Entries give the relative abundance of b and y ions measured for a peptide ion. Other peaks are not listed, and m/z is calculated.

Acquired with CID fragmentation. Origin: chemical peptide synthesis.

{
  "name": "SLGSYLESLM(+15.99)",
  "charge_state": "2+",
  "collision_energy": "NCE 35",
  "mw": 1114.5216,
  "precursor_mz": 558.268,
  "data": [[166.05, 27, "y(1)"], [201.12, 10, "b(2)"], [279.14, 13, "y(2)"], [345.18, 7, "b(4)"], [366.17, 77, "y(3)"], [495.21, 100, "y(4)"], [508.24, 37, "b(5)"], [608.30, 43, "y(5)"], [621.32, 57, "b(6)"], [750.37, 80, "b(7)"], [771.36, 13, "y(6)"], [837.40, 17, "b(8)"], [915.41, 13, "y(8)"], [950.48, 70, "b(9)"]]
}

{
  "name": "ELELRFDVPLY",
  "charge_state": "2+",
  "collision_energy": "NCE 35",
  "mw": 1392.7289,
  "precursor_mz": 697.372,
  "data": [[295.17, 5, "y(2)"], [392.22, 61, "y(3)"], [491.29, 4, "y(4)"], [501.77, 1, "b(8)(2+)"], [550.29, 12, "b(9)(2+)"], [606.83, 23, "b(10)(2+)"], [632.85, 3, "y(10)(2+)"], [641.36, 4, "b(5)"], [753.38, 2, "y(6)"], [903.46, 6, "b(7)"], [909.48, 2, "y(7)"], [1002.53, 100, "b(8)"], [1022.57, 1, "y(8)"], [1099.58, 2, "b(9)"], [1151.61, 1, "y(9)"], [1212.66, 3, "b(10)"]]
}

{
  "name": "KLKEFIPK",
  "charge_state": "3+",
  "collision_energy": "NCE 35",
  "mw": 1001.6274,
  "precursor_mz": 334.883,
  "data": [[242.19, 14, "b(2)"], [244.17, 43, "y(2)"], [323.70, 57, "b(5)(2+)"], [357.25, 29, "y(3)"], [380.24, 29, "b(6)(2+)"], [428.77, 29, "b(7)(2+)"], [437.77, 100, "y(7)(2+)"], [499.32, 100, "b(4)"]]
}